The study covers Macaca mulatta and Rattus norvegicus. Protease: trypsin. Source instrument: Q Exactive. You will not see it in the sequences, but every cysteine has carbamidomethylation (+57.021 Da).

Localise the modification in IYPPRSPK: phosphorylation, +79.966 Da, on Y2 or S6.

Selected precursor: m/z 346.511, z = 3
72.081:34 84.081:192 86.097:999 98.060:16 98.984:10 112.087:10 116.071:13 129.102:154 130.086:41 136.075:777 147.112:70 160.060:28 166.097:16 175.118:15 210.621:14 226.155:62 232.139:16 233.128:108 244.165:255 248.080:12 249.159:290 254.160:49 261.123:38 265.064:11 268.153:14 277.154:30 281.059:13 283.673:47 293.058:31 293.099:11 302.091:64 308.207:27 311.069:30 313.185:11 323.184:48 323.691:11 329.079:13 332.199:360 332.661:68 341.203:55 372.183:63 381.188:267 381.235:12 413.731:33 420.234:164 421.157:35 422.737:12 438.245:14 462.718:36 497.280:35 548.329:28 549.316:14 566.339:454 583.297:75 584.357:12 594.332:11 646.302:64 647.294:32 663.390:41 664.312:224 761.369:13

The modification lies on S6, hence IYPPRS[Phospho]PK. Ion(s) y5²⁺ at 332.661, y6²⁺ at 381.188 and y5 at 664.312: match for S6, no match for Y2.

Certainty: 99%
Annotated peaks:
84.081: immonium K-NH3
86.097: immonium L/I
112.087: immonium R-NH3
129.102: y1-H2O
130.086: y1-NH3
136.075: immonium Y
147.112: y1
226.155: y2-H2O
233.128: internal YP-CO
244.165: y2
249.159: a2
254.160: internal PR
261.123: internal YP
277.154: b2
283.673: y5-H3PO4²⁺
313.185: y3-H3PO4
332.199: y6-H3PO4²⁺
332.661: y5²⁺
372.183: y6-H2O²⁺
381.188: y6²⁺
413.731: y7-H3PO4²⁺
421.157: internal PRS[Phospho]
462.718: y7²⁺
566.339: y5-H3PO4
646.302: y5-H2O
647.294: y5-NH3
663.390: y6-H3PO4
664.312: y5
761.369: y6